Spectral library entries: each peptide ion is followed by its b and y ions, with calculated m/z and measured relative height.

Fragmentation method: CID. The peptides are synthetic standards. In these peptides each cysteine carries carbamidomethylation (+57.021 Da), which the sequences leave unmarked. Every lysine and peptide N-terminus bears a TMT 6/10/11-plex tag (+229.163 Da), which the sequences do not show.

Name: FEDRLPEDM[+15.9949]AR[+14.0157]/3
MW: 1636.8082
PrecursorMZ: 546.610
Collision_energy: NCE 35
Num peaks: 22
189.135 3 y1
260.172 1 y2
374.668 10 y6++
377.239 3 b1
389.208 27 b4++
407.207 20 y3
431.210 3 y7++
445.750 6 b5++
494.277 9 b6++
506.281 35 b2
509.261 36 y8++
522.234 8 y4
558.798 12 b7++
566.774 40 y9++
616.311 100 b8++
621.308 25 b3
631.296 1 y10++
651.277 2 y5
689.829 7 b9++
725.348 12 b10++
748.329 15 y6
861.413 3 y7

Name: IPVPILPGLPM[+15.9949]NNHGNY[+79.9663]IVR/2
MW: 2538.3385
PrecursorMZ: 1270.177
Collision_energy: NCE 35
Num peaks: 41
440.307 6 b2
539.375 57 b3
630.301 2 y4
636.428 3 b4
657.276 1 y10++
705.803 2 y11++
744.344 2 y5
749.512 43 b5
790.856 10 y13++
801.365 16 y6
839.382 18 y14++
862.596 100 b6
869.997 1 b14++
895.924 8 y15++
898.508 1 b15++
938.424 16 y7
952.466 14 y16++
955.530 4 b16++
959.649 5 b7
1000.992 28 y17++
1016.671 12 b8
1050.527 51 y18++
1052.467 9 y8
1077.044 3 b17++
1099.053 86 y19++
1129.755 63 b9
1133.586 4 b18++
1166.510 9 y9
1226.807 17 b10
1313.546 11 y10
1373.843 4 b11
1410.598 53 y11
1487.886 7 b12
1523.682 5 y12
1580.704 31 y13
1601.929 5 b13
1677.757 60 y14
1738.988 9 b14
1790.841 12 y15
1796.009 2 b15
1903.925 12 y16

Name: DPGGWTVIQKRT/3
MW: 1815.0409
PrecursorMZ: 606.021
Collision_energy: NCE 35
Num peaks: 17
345.197 21 b1
437.787 1 y5++
487.321 2 y6++
537.845 2 y7++
556.293 4 b4
630.885 1 y8++
659.396 2 y9++
687.906 2 y10++
736.433 100 y11++
742.372 3 b5
761.483 2 y4
770.948 2 b10++
843.420 3 b6
874.567 2 y5
942.488 3 b7
1055.572 1 b8
1317.784 1 y9

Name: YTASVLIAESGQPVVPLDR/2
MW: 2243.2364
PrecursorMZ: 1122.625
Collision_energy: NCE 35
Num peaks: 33
393.234 11 b1
494.281 13 b2
500.283 71 y4
565.318 17 b3
599.351 14 y5
634.336 13 y12++
652.350 37 b4
698.420 3 y6
751.419 50 b5
795.472 89 y7
796.954 21 y15++
864.503 86 b6
923.531 9 y8
977.587 80 b7
980.552 28 y9
1048.624 37 b8
1067.584 63 y10
1177.667 41 b9
1196.627 37 y11
1264.699 20 b10
1267.664 100 y12
1321.720 6 b11
1380.748 55 y13
1449.779 90 b12
1493.832 66 y14
1546.831 2 b13
1592.901 16 y15
1645.900 19 b14
1679.933 23 y16
1744.968 56 b15
1750.970 13 y17
1852.017 20 y18
1955.105 1 b17

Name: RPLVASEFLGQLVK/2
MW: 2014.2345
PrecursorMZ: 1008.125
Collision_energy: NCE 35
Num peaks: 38
376.276 100 y1
386.271 29 b1
475.344 21 y2
483.324 7 b2
491.798 10 b7++
517.334 2 y7++
565.332 5 b8++
588.428 24 y3
596.408 6 b3
621.874 18 b9++
625.371 3 y9++
650.385 8 b10++
660.890 2 y10++
695.477 7 b4
710.424 1 y11++
714.414 46 b11++
716.487 8 y4
766.514 7 b5
766.966 6 y12++
770.956 20 b12++
773.508 45 y5
815.492 2 y13++
820.490 12 b13++
853.546 10 b6
886.592 20 y6
982.588 36 b7
1033.661 27 y7
1129.657 18 b8
1162.703 10 y8
1242.741 16 b9
1249.735 13 y9
1299.762 12 b10
1320.772 25 y10
1419.841 2 y11
1427.821 24 b11
1540.905 19 b12
1629.978 45 y13
1639.973 72 b13

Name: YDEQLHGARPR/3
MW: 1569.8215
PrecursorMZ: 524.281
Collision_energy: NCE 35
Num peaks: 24
175.119 10 y1
250.159 2 y4++
272.172 12 y2
278.669 7 y5++
347.199 20 y6++
393.234 3 b1
403.741 7 y7++
428.273 5 y3
467.770 41 y8++
499.310 15 y4
508.260 100 b2
532.291 41 y9++
536.767 6 b7++
556.331 39 y5
572.285 6 b8++
589.805 7 y10++
637.303 32 b3
650.336 30 b9++
693.390 12 y6
698.862 19 b10++
765.362 34 b4
806.474 1 y7
878.446 40 b5
1015.505 1 b6